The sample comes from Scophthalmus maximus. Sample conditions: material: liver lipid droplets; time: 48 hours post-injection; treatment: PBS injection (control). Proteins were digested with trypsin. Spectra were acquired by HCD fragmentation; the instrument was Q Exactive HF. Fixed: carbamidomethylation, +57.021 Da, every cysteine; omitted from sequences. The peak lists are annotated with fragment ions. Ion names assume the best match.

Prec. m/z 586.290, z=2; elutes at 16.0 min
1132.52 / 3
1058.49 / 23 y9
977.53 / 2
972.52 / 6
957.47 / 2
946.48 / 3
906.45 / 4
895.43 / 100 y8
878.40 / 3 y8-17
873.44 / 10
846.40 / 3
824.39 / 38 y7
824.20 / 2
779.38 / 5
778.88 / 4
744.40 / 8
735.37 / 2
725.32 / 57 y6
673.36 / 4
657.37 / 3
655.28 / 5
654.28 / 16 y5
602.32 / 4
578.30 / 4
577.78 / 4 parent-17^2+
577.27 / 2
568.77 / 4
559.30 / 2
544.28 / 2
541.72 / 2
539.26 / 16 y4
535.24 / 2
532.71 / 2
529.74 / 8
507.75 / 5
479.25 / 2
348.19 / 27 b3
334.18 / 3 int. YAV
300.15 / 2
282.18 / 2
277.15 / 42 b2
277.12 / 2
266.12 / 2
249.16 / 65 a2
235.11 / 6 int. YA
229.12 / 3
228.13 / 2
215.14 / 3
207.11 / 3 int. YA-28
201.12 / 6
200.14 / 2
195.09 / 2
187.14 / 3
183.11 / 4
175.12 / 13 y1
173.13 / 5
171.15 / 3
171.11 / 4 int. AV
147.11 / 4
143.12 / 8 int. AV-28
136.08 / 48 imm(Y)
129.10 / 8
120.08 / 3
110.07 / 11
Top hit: IYAVADNSYR, probability 99%
Elemental formula: C52H78N14O17
Explained intensity: 73%
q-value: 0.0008
Precursor neutral mass: 1170.565 Da
Termini: one end was not made by the enzyme
Residues whose order the peaks leave open: N7-Y9